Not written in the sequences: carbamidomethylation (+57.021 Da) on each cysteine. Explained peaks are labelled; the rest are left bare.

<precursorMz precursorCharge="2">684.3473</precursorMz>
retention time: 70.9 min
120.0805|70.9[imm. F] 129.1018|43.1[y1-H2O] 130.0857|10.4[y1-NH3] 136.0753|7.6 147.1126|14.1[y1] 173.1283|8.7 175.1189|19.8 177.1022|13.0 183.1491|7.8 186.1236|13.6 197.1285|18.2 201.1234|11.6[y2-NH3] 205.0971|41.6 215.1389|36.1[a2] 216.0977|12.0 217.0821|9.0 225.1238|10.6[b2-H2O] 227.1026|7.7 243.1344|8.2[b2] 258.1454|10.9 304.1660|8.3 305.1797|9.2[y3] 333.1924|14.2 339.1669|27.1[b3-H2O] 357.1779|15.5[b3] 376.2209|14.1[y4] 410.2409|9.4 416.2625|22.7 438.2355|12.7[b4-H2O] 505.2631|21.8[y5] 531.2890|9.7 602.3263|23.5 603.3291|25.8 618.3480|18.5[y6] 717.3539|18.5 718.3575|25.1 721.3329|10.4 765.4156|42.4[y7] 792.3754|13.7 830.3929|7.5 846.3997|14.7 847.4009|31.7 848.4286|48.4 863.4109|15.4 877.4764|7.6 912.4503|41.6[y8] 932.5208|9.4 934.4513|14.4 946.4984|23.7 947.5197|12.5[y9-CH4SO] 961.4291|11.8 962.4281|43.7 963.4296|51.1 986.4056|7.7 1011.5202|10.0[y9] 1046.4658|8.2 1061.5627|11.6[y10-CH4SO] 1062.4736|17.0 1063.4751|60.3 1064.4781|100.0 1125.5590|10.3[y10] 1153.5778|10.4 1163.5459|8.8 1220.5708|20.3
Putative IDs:
1. ELNVM[+15.9949]FIEASAK (99%)
Modified residues: oxidation on M5 | Chemical formula: C60H98N14O20S | Mass error: -0.2 ppm | Explained intensity: 34% | Protein match: Ras- protein RABH1b (KIW84_042379, A0A9D5ATB4) | Organism: Pisum sativum | Observed mass: 1366.680 Da | Order not shown by the fragments: E1-L2, S10-A11

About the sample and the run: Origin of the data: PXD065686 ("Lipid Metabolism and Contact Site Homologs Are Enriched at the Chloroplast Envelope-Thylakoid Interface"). Sample from Lathyrus oleraceus. Sample conditions: material: chloroplast membrane fraction; extract: sucrose gradient membrane fraction, in-gel tryptic digest. Protease for the digest: trypsin. MS instrument: Orbitrap Eclipse.